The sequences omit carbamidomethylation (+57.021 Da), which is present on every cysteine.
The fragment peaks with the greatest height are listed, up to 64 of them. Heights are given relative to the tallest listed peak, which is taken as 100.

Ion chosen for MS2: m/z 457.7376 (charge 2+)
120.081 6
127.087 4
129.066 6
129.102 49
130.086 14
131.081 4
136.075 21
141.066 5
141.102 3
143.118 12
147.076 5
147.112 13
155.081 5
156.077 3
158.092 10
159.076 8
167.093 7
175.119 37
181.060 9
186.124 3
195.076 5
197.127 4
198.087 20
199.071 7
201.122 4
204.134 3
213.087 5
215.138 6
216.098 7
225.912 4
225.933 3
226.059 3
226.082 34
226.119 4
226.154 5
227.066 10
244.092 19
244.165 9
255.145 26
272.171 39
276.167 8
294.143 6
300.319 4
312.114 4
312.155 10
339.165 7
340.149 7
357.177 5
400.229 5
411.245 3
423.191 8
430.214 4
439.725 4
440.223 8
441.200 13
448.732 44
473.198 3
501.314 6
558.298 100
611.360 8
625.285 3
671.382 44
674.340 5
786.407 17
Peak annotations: 175.119 y1 +R, 272.171 y2 +P, 400.229 y3 +Q, 558.298 y5 +TG, 671.382 y6 +I, 786.407 y7 +D, 244.092 b2 +QD, 357.177 b3 +I, 158.092 y1-NH3, 255.145 y2-NH3, 440.223 y4-NH3, 226.082 b2-H2O, 227.066 b2-NH3, 339.165 b3-H2O, 340.149 b3-NH3, 441.200 b4-NH3, 216.098 a2, 448.732 precursor-H2O++, 131.081 int TG-CO, 141.066 int TG-H2O, 159.076 int TG, 197.127 int IT-H2O, 215.138 int IT, 226.119 int QP
What it could be:
* QDITGQPR - 99%
Calculated mass: 913.4617 Da | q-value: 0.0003 | Protein match: Heat shock 70 kDa protein 2 (HSP70-2, P22954) | Residues: 257-264 | Neutral mass: 913.461 Da | Order taken from the database: T4-G5

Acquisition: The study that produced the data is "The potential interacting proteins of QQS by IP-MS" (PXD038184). Sample source (organism): Arabidopsis thaliana. The digestion used trypsin. Peptides were fragmented with HCD and the spectra were recorded on LTQ.